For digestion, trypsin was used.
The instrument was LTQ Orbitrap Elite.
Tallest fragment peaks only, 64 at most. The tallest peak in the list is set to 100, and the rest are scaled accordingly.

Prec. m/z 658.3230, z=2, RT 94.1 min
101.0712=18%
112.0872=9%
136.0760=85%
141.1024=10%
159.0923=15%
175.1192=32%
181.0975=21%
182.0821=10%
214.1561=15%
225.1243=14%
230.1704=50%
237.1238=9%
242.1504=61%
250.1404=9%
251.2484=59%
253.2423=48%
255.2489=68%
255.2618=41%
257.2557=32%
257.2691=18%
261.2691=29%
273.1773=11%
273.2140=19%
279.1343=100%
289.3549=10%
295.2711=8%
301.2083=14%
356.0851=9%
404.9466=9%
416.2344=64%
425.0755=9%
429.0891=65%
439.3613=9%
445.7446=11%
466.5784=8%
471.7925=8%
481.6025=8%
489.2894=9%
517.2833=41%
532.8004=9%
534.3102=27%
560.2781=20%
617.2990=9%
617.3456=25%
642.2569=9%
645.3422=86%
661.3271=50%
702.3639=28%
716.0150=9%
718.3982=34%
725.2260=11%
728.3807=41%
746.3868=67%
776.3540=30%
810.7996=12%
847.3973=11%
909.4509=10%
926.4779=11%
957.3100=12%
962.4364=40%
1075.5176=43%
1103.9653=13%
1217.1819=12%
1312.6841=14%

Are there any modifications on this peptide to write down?
Yes, this peptide carries a TMT 6/10/11-plex tag on the N-terminus.

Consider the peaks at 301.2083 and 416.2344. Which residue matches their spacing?
Here the gap is 115.0261, a match for aspartate (D) with its residue mass of 115.0269.

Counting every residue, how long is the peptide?
Residues: 9.

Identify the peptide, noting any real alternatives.
#1 [+229.1629]-ADTQTYQPY [99%]

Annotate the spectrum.
ion	m/z
imm. Q	101.0712
imm. Y	136.0760
y1	182.0821
cleaved tag	230.1704
a1	273.2140
y2	279.1343
b1	301.2083
b2	416.2344
a3	489.2894
b3	517.2833
a4	617.3456
b4	645.3422
a5	718.3982
b5-H2O	728.3807
b5	746.3868
b6	909.4509

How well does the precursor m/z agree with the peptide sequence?
Calculated m/z: 658.3220; error: +1.5 ppm.

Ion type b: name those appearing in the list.
b1, b2, b3, b4, b5 and b6.